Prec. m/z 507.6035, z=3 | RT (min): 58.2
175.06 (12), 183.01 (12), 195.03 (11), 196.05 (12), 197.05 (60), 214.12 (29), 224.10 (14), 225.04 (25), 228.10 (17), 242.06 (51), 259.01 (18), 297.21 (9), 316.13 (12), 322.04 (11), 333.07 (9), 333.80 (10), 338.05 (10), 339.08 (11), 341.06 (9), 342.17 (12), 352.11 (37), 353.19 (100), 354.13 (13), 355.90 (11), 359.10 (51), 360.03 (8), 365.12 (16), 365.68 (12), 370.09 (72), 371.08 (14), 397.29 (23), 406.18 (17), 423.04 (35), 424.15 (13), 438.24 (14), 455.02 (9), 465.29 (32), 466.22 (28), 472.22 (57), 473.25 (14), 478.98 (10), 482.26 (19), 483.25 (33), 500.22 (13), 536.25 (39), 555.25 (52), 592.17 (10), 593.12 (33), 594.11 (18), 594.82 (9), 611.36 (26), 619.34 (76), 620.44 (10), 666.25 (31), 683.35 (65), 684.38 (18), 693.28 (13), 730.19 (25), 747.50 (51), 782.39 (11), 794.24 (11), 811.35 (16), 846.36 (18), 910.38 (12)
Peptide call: QLQLQVQM[Oxidation]LTM[Oxidation]R (99%)
Theoretical neutral mass: 1519.7851 Da | Error: +2.4 ppm | Cleavages seen: 10 of 11 | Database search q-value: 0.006 | Order not fixed by the main ion series: Q1-L2
Annotated peaks:
175.06 (12) [y1], 183.01 (12) [?], 195.03 (11) [?], 196.05 (12) [?], 197.05 (60) [?], 214.12 (29) [a2], 224.10 (14) [b2-H2O], 225.04 (25) [b2-NH3], 228.10 (17) [?], 242.06 (51) [b2], 259.01 (18) [?], 297.21 (9) [?], 316.13 (12) [?], 322.04 (11) [y2], 333.07 (9) [?], 333.80 (10) [?], 338.05 (10) [?], 339.08 (11) [?], 341.06 (9) [?], 342.17 (12) [a3 or y5++], 352.11 (37) [?], 353.19 (100) [?], 354.13 (13) [?], 355.90 (11) [b6++], 359.10 (51) [?], 360.03 (8) [?], 365.12 (16) [?], 365.68 (12) [?], 370.09 (72) [b3], 371.08 (14) [b3 isotope], 397.29 (23) [?], 406.18 (17) [y6++ or y3-NH3], 423.04 (35) [y3], 424.15 (13) [y3 isotope], 438.24 (14) [?], 455.02 (9) [?], 465.29 (32) [b4-H2O], 466.22 (28) [?], 472.22 (57) [?], 473.25 (14) [?], 478.98 (10) [?], 482.26 (19) [?], 483.25 (33) [b4], 500.22 (13) [?], 536.25 (39) [y4], 555.25 (52) [?], 592.17 (10) [?], 593.12 (33) [?], 594.11 (18) [?], 594.82 (9) [?], 611.36 (26) [b5], 619.34 (76) [?], 620.44 (10) [?], 666.25 (31) [?], 683.35 (65) [y5], 684.38 (18) [y5 isotope], 693.28 (13) [?], 730.19 (25) [?], 747.50 (51) [?], 782.39 (11) [?], 794.24 (11) [?], 811.35 (16) [y6], 846.36 (18) [?], 910.38 (12) [y7]

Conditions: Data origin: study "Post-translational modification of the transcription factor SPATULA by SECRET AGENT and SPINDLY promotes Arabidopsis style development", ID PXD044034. Source organism: Arabidopsis thaliana. The sample: material: inflorescence. The proteins had been digested by trypsin. Instrument: Orbitrap Fusion; fragmentation: HCD. Fragment tolerance: 0.5 m/z.